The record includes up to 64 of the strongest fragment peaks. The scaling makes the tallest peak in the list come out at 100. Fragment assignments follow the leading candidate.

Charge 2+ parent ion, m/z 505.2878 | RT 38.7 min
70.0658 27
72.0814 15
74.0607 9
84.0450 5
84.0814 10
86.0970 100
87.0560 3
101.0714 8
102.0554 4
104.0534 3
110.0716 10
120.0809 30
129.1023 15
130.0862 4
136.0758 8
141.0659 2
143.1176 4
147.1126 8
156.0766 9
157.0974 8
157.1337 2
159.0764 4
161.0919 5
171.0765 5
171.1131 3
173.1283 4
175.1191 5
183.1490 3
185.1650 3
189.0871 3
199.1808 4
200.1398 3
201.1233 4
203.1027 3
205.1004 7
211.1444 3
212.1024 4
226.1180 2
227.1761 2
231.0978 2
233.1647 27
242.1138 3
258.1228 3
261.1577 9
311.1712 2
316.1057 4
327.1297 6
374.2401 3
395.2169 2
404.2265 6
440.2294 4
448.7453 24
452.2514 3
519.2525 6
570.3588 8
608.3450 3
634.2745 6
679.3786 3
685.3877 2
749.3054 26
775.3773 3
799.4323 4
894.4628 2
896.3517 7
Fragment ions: 147.1126 is y1 | 261.1577 is y2 | 374.2401 is y3 | 570.3588 is y5 | 685.3877 is y6 | 799.4323 is y7 | 448.7453 is y8^2+ | 211.1444 is b2 | 129.1023 is y1-18 | 130.0862 is y1-17 | 440.2294 is y8-17^2+ | 519.2525 is b5-18 | 183.1490 is a2 | 212.1024 is PN internal | 327.1297 is PND internal | 70.0658 is imm P | 72.0814 is imm V | 84.0814 is imm K-17 | 86.0970 is imm L/I | 87.0560 is imm N
Leading candidate: IPNDPVLNK (high)
Modified residues: none
Chemical formula: C45H76N12O14
Error: +0.6 ppm
Explained intensity: 50%
Backbone bonds with an ion: 7 of 8
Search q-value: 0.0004
From protein: Outer-arm dynein gamma (GL50803_0016804A, A0A644F2W2)
Position in protein: 162-170
Protein's organism: Giardia intestinalis

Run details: Taxon: Giardia lamblia ATCC 50803. Sample details: material: trophozoite cells; medium: TYI-S-33; strain: WB-C6; genotype: parental, metronidazole sensitive. The sample was digested using trypsin. Run on Q Exactive Plus, fragmented with HCD.